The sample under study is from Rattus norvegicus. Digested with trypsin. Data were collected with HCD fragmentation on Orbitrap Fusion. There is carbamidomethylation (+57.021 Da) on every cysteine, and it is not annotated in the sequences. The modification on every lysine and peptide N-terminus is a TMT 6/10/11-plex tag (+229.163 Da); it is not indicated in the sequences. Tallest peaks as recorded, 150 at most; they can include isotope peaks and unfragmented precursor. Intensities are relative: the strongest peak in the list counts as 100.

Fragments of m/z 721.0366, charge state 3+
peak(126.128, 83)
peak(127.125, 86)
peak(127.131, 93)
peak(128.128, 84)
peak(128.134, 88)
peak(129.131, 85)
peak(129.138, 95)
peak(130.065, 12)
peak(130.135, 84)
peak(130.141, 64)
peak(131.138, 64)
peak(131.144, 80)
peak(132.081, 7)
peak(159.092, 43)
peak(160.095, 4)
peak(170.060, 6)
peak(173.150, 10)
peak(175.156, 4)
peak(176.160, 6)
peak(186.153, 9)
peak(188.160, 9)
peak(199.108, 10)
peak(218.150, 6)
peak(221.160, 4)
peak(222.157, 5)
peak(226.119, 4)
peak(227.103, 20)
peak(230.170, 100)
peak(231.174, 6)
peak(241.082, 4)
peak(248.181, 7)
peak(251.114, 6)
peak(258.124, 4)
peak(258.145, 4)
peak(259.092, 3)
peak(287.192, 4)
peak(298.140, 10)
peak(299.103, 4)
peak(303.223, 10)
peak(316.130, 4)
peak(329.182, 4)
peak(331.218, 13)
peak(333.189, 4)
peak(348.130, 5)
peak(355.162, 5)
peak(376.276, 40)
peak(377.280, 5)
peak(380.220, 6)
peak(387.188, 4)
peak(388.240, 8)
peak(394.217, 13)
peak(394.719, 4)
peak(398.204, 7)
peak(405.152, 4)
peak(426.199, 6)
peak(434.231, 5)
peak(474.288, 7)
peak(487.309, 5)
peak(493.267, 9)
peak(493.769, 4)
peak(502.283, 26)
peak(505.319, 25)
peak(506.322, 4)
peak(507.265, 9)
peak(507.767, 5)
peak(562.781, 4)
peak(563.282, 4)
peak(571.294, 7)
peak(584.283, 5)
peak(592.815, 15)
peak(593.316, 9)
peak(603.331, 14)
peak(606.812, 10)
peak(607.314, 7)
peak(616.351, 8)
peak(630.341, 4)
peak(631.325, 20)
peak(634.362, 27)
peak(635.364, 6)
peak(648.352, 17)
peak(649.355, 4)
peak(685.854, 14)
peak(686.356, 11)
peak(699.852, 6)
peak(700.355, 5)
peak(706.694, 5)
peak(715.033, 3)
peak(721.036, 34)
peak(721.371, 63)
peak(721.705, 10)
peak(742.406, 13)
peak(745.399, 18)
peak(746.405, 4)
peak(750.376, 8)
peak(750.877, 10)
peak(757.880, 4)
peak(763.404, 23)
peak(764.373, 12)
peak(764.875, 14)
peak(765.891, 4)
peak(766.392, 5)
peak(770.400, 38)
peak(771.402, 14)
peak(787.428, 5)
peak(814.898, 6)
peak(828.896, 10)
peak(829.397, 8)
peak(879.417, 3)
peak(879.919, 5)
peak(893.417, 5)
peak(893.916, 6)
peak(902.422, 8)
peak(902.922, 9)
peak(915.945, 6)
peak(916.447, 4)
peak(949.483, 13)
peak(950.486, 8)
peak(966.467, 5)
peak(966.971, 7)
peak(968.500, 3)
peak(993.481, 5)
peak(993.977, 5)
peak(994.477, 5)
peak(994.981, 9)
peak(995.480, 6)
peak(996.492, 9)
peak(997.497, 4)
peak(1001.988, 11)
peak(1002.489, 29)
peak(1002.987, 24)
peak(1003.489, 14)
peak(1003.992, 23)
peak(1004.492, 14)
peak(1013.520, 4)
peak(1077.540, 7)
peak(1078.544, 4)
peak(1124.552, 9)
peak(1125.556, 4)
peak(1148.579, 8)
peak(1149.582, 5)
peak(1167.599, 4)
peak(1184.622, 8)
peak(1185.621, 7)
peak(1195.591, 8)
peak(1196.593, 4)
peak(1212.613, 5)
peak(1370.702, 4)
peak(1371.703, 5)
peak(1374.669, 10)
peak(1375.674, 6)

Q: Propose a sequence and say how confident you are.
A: TGNERPEAGAWEEEK (0.99)

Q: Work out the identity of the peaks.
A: y1 (376.276), y2 (505.319), y3 (634.362), y4 (763.404), y5 (949.483), y7 (1077.540), y8 (1148.579), y10 (1374.669), y11++ (765.891), y14++ (915.945), b1 (331.218), b2 (388.240), b3 (502.283), b4 (631.325), b5 (787.428), b5++ (394.217), b7 (1013.520), b7++ (507.265), b9++ (571.294), b10 (1212.613), b10++ (606.812), b11++ (699.852), b12++ (764.373), b13++ (828.896), b14++ (893.417), y2-H2O (487.309), y3-H2O (616.351), y4-H2O (745.399), b5-NH3 (770.400), b6-NH3++ (434.231), b7-NH3 (996.492), b9-NH3 (1124.552), b9-NH3++ (562.781), b10-NH3 (1195.591), a1 (303.223), a3 (474.288), a4 (603.331), a10 (1184.622), parent-H2O+++ (715.033), parent+++ (721.036), PE-CO internal (199.108), PE internal (227.103), EE-H2O internal (241.082), AW internal (258.124), EE internal (259.092), PEA internal (298.140), WE internal (316.130), PEAG internal (355.162), PEAGA internal (426.199), Imm-W (159.092), cleaved tag (230.170), reporter ion (126.128), reporter ion (127.125), reporter ion (127.131), reporter ion (128.128), reporter ion (128.134), reporter ion (129.131), reporter ion (129.138), reporter ion (130.135), reporter ion (130.141), reporter ion (131.138), reporter ion (131.144), Imm-W iso1 (160.095), cleaved tag iso1 (231.174), y1 iso1 (377.280), b5++ iso1 (394.719), y2 iso1 (506.322), b7++ iso1 (507.767), b9-NH3++ iso1 (563.282), b10++ iso1 (607.314), y3 iso1 (635.364), b11++ iso1 (700.355), parent+++ iso1 (721.371), parent+++ iso2 (721.705), y4-H2O iso1 (746.405), b12++ iso1 (764.875), y11++ iso1 (766.392), b5-NH3 iso1 (771.402), b13++ iso1 (829.397), b14++ iso1 (893.916), y14++ iso1 (916.447), y5 iso1 (950.486), b7-NH3 iso1 (997.497), y7 iso1 (1078.544), b9-NH3 iso1 (1125.556), y8 iso1 (1149.582), a10 iso1 (1185.621), b10-NH3 iso1 (1196.593), y10 iso1 (1375.674)